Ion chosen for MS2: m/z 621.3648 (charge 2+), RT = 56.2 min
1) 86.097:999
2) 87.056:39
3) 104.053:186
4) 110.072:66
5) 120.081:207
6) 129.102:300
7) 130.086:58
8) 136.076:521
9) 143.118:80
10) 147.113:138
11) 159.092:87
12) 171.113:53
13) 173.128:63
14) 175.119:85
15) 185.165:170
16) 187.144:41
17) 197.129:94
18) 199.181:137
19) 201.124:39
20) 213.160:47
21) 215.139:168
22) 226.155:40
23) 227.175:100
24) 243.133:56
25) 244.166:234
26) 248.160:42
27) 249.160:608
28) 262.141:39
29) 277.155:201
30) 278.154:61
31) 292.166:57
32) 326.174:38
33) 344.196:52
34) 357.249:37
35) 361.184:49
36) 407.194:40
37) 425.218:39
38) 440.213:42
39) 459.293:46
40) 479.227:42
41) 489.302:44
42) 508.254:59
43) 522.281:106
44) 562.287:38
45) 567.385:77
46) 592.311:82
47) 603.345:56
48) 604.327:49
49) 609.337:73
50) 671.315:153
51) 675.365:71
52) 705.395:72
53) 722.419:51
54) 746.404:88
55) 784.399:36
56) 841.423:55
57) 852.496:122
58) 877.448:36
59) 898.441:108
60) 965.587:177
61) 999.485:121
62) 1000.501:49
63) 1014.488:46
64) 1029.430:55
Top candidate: YILGNNPLLPK
Est. probability: 0.99
Not ruled out: none found
PTMs: none; Calculated mass: 1240.7180 Da; Error: -2.3 ppm; Matched intensity: 54%; Precursor neutral mass: 1240.715 Da
Assignments: imm. L/I (86.097); imm. N (87.056); y1-18 (129.102); y1-17 (130.086); imm. Y (136.076); LG-28 internal (143.118); y1 (147.113); LG internal (171.113); IL-28 internal (199.181); y2-18 (226.155); IL internal (227.175); y2 (244.166); a2 (249.160); b2 (277.155); y3 (357.249); y5 (567.385); y8 (852.496); y9 (965.587)
Probable co-eluting peptide: ELTGGIYFGER (2+, m/z 621.31): y1 (175.119); b2 (243.133); y3 (361.184); y4 (508.254); y5 (671.315); y6 (784.399); y7 (841.423); y8 (898.441); y9 (999.485)

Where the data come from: Biological source: Maribacter sp. MAR_2009_72. Recorded for this sample: strain: MAR_2009_72 (DSM 29384); material: cells; medium: HaHa_100V with 0.3 g/L casamino acids; treatment: galactose; dose: 2 g/L; time: harvest at OD600 0.25. The digestion used trypsin. Mass spectrometer Q Exactive HF, fragmentation HCD.